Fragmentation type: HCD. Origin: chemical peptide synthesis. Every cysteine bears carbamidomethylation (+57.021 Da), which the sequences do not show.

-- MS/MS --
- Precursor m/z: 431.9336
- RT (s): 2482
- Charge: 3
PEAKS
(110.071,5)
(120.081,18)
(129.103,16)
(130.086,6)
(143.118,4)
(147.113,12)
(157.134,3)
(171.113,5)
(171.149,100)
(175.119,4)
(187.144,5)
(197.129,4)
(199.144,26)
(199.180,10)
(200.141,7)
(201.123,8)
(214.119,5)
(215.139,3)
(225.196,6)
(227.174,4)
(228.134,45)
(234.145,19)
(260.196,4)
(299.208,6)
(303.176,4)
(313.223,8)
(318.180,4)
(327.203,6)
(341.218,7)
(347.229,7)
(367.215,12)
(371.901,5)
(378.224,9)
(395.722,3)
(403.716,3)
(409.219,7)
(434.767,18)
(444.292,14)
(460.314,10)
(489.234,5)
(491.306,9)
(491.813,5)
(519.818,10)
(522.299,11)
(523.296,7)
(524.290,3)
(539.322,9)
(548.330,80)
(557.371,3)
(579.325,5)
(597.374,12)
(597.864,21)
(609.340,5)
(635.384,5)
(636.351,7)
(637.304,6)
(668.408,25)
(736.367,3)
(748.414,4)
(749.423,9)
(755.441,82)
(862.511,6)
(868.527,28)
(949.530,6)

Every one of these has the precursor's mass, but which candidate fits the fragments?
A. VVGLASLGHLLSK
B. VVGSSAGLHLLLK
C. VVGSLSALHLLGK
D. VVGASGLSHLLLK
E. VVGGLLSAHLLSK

VVGGLLSAHLLSK (E).

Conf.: 99%
Peak assignments:
110.071	H immonium
129.103	y1-H2O
130.086	y1-NH3
143.118	int. GL-CO
147.113	y1
171.113	int. GL
171.149	a2
199.144	b2
199.180	int. LL-CO
201.123	int. LS
214.119	int. VGG
227.174	int. LL
228.134	int. GGL
234.145	y2
327.203	int. VGGL
341.218	int. GGLL
347.229	y3
378.224	y7^2
409.219	int. LSAH
434.767	y8^2
460.314	y4
491.306	y9^2
519.818	y10^2
539.322	y11-H2O^2
548.330	y11^2
597.374	y5
597.864	y12^2
668.408	y6
755.441	y7
868.527	y8